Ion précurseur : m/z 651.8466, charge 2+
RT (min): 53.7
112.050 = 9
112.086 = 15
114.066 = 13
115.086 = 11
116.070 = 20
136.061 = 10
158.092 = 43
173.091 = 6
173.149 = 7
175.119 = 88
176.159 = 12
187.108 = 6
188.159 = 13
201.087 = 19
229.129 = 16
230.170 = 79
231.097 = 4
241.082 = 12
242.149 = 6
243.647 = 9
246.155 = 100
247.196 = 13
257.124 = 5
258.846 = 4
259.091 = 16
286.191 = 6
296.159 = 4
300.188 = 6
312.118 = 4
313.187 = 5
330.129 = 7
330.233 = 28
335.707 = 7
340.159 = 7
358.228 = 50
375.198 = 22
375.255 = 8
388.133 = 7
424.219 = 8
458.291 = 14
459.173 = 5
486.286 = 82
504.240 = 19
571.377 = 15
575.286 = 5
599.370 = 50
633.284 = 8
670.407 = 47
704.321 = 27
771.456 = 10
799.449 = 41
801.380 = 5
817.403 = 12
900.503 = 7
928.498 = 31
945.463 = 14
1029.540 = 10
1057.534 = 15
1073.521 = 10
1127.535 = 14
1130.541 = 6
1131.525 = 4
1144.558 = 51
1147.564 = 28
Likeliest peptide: (+229.16)-QQLAEEEAR - 99%
Modified residues: a TMT 6/10/11-plex tag on the N-terminus | Chemical formula: C51[13C]4H92N15[15N]O20 | Calculated mass: 1301.6778 Da | Cleavages seen: 8 of 8 | Protein's organism: Homo sapiens | Order not shown by the fragments: none
Annotated peaks:
112.050 = 9 unassigned
112.086 = 15 R-NH3 immonium
114.066 = 13 unassigned
115.086 = 11 unassigned
116.070 = 20 unassigned
136.061 = 10 unassigned
158.092 = 43 y1-NH3
173.091 = 6 internal AE-CO
173.149 = 7 unassigned
175.119 = 88 y1
176.159 = 12 unassigned
187.108 = 6 unassigned
188.159 = 13 unassigned
201.087 = 19 internal AE
229.129 = 16 y2-NH3
230.170 = 79 whole tag
231.097 = 4 internal EE-CO
241.082 = 12 internal EE-H2O
242.149 = 6 internal QL
243.647 = 9 unassigned
246.155 = 100 y2
247.196 = 13 unassigned
257.124 = 5 unassigned
258.846 = 4 unassigned
259.091 = 16 internal EE
286.191 = 6 unassigned
296.159 = 4 unassigned
300.188 = 6 unassigned
312.118 = 4 internal AEE-H2O
313.187 = 5 internal QLA
330.129 = 7 internal AEE
330.233 = 28 a1
335.707 = 7 unassigned
340.159 = 7 unassigned
358.228 = 50 b1
375.198 = 22 y3
375.255 = 8 unassigned
388.133 = 7 internal EEE
424.219 = 8 unassigned
458.291 = 14 a2
459.173 = 5 internal AEEE
486.286 = 82 b2
504.240 = 19 y4
571.377 = 15 a3
575.286 = 5 unassigned
599.370 = 50 b3
633.284 = 8 y5
670.407 = 47 b4
704.321 = 27 y6
771.456 = 10 a5
799.449 = 41 b5
801.380 = 5 unassigned
817.403 = 12 y7
900.503 = 7 unassigned
928.498 = 31 b6
945.463 = 14 y8
1029.540 = 10 a7
1057.534 = 15 b7
1073.521 = 10 unassigned
1127.535 = 14 unassigned
1130.541 = 6 unassigned
1131.525 = 4 unassigned
1144.558 = 51 unassigned
1147.564 = 28 unassigned

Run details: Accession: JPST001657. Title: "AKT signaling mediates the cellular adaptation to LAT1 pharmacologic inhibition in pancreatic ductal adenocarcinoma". This one is from Homo sapiens. Conditions of this sample: strain: MIA PaCa-2; material: cells. Digestion protease: trypsin. Source instrument: Q Exactive.